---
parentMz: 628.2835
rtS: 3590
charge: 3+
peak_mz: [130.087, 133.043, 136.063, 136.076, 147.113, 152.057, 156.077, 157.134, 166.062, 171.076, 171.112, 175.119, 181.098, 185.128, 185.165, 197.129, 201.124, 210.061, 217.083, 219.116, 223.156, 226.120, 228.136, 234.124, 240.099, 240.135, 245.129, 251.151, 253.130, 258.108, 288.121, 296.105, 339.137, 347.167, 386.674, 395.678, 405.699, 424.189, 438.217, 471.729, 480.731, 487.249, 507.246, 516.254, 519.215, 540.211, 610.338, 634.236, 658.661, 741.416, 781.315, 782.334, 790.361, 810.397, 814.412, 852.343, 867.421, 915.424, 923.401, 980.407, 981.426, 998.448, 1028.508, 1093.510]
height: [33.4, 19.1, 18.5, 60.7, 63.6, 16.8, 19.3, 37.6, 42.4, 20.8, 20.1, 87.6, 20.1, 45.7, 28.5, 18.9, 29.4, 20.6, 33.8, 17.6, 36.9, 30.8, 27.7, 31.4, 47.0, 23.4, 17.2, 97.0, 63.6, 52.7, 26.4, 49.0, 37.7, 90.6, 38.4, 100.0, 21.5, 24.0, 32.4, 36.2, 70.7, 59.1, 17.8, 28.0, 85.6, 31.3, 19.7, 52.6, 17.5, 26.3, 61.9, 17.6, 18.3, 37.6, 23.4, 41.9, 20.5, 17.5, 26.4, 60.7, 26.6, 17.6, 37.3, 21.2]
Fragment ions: 171.112 (LG internal), 175.119 (y(1)), 223.156 (a(2)), 251.151 (b(2)), 288.121 (TGE internal), 347.167 (y(3)), 386.674 (b(7)-H2O++), 395.678 (b(7)++), 471.729 (b(9)-H2O++), 480.731 (b(9)++), 507.246 (b(10)-H2O++), 516.254 (b(10)++), 519.215 (y(5)), 634.236 (y(6)), 781.315 (y(7)), 790.361 (b(7)), 852.343 (y(8)), 923.401 (y(9)), 980.407 (y(10)), 1093.510 (y(11))
Putative peptide: LHTGEHDLGAAFDGDGDR
Estimated confidence: confident
Modifications: none; Monoisotopic mass: 1881.8242 Da; Backbone bonds with an ion: 10 of 17; Source protein: phosphoglucomutase (alpha-D-glucose-1,6-bisphosphate-dependent) (pgm-1, Q21742); Residues whose order the peaks leave open: L1-H2, T3-D7, G14-D15, G16-D17

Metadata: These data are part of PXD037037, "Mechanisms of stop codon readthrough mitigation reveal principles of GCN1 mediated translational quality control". The study covers Caenorhabditis elegans and Homo sapiens. Proteins were digested with trypsin. The fragmentation method was HCD, and the measurements were made on Q Exactive HF.